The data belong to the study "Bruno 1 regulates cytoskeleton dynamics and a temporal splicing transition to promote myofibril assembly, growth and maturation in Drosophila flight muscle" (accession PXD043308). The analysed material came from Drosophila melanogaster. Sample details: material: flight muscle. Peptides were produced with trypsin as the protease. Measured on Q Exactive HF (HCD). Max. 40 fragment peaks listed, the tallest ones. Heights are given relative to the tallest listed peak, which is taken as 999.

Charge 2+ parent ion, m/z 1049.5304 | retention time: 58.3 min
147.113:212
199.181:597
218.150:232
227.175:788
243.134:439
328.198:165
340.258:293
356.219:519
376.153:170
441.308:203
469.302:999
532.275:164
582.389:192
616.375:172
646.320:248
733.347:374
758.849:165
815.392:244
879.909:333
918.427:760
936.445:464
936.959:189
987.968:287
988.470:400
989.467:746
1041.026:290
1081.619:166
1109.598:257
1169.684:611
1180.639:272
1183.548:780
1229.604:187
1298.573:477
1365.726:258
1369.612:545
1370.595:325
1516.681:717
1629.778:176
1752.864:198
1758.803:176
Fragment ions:
mz,ion
469.302,b4
227.175,b2
1183.548,y12
918.427,y10
989.467,y11
1516.681,y15
199.181,a2
1369.612,y14
356.219,int LIE
1298.573,y13
936.445,y18²⁺
243.134,int IE
733.347,y8
879.909,y17²⁺
340.258,b3
1041.026,precursor-NH3²⁺
1180.639,b10
1365.726,b12
1109.598,b9
646.320,y7
815.392,y16²⁺
218.150,y2
147.113,y1
441.308,a4
1752.864,b17
582.389,b5
1629.778,y16
1758.803,y17
328.198,y3-H2O
758.849,y15²⁺
532.275,y5
Leading candidate: LLIEIFADH(+57.02)AGQSGGGEQAK
Match confidence: 90%
Formula: C91H144N26O31; Monoisotopic mass: 2097.0491 Da; Precursor error: -1.4 ppm; Bond coverage: 15 of 19; Neutral mass: 2097.046 Da; Residues the ladder does not order: G11-Q12, G16-E17